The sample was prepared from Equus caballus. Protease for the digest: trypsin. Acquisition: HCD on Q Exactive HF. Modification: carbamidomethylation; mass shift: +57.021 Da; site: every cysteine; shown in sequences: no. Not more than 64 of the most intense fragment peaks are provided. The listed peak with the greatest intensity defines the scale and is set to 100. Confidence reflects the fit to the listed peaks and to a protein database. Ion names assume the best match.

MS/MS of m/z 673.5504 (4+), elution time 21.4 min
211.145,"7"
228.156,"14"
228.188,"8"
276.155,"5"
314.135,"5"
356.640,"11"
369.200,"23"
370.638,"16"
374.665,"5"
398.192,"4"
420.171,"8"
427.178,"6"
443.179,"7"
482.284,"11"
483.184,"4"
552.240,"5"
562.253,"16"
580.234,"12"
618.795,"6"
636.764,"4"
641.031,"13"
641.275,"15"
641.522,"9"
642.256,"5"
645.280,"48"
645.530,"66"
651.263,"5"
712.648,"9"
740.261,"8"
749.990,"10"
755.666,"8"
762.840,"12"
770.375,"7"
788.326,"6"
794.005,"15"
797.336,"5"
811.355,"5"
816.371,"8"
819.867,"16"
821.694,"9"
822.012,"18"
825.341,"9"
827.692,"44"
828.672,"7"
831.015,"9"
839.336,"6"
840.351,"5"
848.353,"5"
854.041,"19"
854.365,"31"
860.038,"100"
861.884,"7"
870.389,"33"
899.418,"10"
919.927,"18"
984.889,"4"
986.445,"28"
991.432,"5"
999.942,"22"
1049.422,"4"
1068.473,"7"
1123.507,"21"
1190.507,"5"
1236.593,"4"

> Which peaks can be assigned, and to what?
369.200 is y3+; 482.284 is y4+; 770.375 is y6+; 899.418 is y7+; 986.445 is y8+; 1123.507 is y9+; 562.253 is y9++; 1236.593 is y10+; 618.795 is y10++; 762.840 is y12++; 819.867 is y13++; 870.389 is y14++; 919.927 is y15++; 999.942 is y16++; 1068.473 is y17++; 712.648 is y17+++; 755.666 is y18+++; 827.692 is y20+++; 860.038 is y21+++; 645.280 is y21++++; 211.145 is b2+; 427.178 is b7++; 641.275 is b16+++; 1190.507 is b20++; 794.005 is b20+++; 811.355 is y13-NH3++; 861.884 is y14-NH3++; 991.432 is y16-NH3++; 314.135 is internal-PTD; 443.179 is internal-PTDE; 483.184 is internal-TDEH; 580.234 is internal-PTDEH; 645.530 is y21++++ iso1

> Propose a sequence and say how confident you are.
{"IPTDEHCVTNCQLHSECQIGHR": "99%"}